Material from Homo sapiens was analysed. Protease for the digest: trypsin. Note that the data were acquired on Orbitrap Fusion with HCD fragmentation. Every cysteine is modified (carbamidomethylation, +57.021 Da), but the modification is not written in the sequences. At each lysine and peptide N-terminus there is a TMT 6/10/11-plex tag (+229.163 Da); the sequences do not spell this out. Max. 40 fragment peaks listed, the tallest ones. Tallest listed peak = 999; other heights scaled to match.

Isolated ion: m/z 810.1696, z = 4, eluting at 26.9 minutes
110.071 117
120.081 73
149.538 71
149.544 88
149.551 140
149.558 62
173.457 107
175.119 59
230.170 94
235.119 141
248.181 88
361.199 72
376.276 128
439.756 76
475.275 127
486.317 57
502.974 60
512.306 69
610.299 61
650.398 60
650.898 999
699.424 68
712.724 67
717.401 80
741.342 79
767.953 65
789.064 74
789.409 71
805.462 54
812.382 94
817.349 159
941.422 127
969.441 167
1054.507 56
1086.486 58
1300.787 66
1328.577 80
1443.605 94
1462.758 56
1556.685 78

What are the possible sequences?
SKIPSITDPHFIDNCIEAHNEWR
Conf.: confident, 99%

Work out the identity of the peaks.
650.898  b8(2+)
969.441  y15(2+)
235.119  internal-PH
941.422  y7
110.071  Imm-H
230.170  tag ion
1443.605  y11
812.382  y6
1328.577  y10
741.342  y5
1556.685  y12
120.081  Imm-F
361.199  y2
512.306  b10(3+)
699.424  b9(2+)
1300.787  b8
767.953  b10(2+)
610.299  internal-PHFID
175.119  y1
486.317  b5(2+)
1054.507  y8

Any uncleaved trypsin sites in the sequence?
Missed cleavage count: 1; located after K2.

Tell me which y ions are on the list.
y1, y2, y5, y6, y7, y8, y10, y11, y12 and y15.

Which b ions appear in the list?
b5, b8, b9 and b10.